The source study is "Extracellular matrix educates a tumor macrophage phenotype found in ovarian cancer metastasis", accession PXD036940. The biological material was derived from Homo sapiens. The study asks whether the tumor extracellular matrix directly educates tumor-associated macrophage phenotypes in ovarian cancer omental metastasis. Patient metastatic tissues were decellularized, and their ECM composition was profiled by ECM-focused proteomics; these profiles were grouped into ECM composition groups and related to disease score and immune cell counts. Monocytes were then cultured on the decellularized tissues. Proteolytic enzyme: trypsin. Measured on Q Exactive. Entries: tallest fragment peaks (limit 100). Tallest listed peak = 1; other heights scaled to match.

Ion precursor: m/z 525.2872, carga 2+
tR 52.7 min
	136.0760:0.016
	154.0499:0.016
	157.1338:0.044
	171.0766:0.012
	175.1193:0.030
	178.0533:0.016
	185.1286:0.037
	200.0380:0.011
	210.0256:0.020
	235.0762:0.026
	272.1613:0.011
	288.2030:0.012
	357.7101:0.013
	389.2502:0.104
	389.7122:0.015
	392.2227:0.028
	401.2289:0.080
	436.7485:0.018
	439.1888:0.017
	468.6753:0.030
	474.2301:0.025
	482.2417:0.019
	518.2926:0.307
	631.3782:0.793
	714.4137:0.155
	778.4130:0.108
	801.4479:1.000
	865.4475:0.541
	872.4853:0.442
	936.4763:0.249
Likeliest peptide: LASM[+15.9949]LETLR
Reliability: 0.99
Modifications: oxidation on M4
Elemental formula: C44H80N12O15S
Calculated mass: 1048.5587 Da
Error: +1.1 ppm
Matched intensity: 93%
Cleavages seen: 8 of 8
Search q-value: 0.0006
Source protein: Caveolae-associated protein 3 (CAVIN3, Q969G5)
Species: Homo sapiens
Observed mass: 1048.560 Da
Marked peaks:
175.12,y1
288.20,y2
389.25,y3
518.29,y4
631.38,y5
778.41,y6
389.71,y6 2+
865.45,y7
936.48,y8
185.13,b2
272.16,b3
714.41,y6-CH4SO
357.71,y6-CH4SO 2+
801.45,y7-CH4SO
872.49,y8-CH4SO
157.13,a2
235.08,SM[+15.9949] internal